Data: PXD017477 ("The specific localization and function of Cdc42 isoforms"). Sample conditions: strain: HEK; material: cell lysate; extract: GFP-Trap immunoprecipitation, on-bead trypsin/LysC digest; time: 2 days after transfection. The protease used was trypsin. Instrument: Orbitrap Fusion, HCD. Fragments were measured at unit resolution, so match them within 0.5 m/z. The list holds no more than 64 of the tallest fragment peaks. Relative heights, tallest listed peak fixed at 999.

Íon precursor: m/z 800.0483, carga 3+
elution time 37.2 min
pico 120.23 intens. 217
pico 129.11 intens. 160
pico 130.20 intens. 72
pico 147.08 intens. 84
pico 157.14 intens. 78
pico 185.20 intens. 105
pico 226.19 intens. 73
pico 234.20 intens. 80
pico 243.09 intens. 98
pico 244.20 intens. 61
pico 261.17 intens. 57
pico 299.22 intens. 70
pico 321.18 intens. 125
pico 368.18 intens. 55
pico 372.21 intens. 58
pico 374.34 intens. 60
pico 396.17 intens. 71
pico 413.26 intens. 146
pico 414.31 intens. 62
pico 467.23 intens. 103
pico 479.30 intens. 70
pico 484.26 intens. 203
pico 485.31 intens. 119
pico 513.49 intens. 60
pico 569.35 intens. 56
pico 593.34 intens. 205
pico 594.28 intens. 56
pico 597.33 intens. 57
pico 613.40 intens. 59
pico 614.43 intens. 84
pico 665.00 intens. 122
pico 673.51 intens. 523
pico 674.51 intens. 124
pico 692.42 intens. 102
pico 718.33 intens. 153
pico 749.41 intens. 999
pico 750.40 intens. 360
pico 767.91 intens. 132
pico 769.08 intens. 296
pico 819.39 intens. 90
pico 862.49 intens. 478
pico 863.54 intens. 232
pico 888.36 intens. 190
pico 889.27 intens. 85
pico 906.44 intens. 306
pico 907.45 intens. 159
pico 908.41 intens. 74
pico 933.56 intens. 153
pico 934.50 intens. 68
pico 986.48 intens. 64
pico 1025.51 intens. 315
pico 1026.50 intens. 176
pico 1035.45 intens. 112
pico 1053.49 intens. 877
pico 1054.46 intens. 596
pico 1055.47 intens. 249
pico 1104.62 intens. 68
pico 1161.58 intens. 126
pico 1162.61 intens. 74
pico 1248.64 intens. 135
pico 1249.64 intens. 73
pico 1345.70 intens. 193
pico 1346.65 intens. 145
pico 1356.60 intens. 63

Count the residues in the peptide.
24 amino acid residues.

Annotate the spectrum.
147.08 → y1 +K
234.20 → y2 +S
321.18 → y3 +S
479.30 → y5 +SA
593.34 → y6 +N
692.42 → y7 +V
749.41 → y8 +G
862.49 → y9 +I
933.56 → y10 +A
467.23 → y10^2+
1104.62 → y12 +GN
1161.58 → y13 +G
1248.64 → y14 +S
1345.70 → y15 +P
673.51 → y15^2+
718.33 → b6
819.39 → b7 +T
906.44 → b8 +S
1053.49 → b9 +F
769.08 → b15^2+
129.11 → y1-18
374.34 → y4-18
888.36 → b8-18
1035.45 → b9-18
1025.51 → a9
120.23 → imm(F)
594.28 → y6 isotope
750.40 → y8 isotope
863.54 → y9 isotope
889.27 → b8-18 isotope
907.45 → b8 isotope
934.50 → y10 isotope
1054.46 → b9 isotope
1162.61 → y13 isotope
1249.64 → y14 isotope
1346.65 → y15 isotope

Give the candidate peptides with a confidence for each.
VSRMEDTSFPSGGNAIGVNSASSK
Chance of being right: 0.99
Other possibilities: none close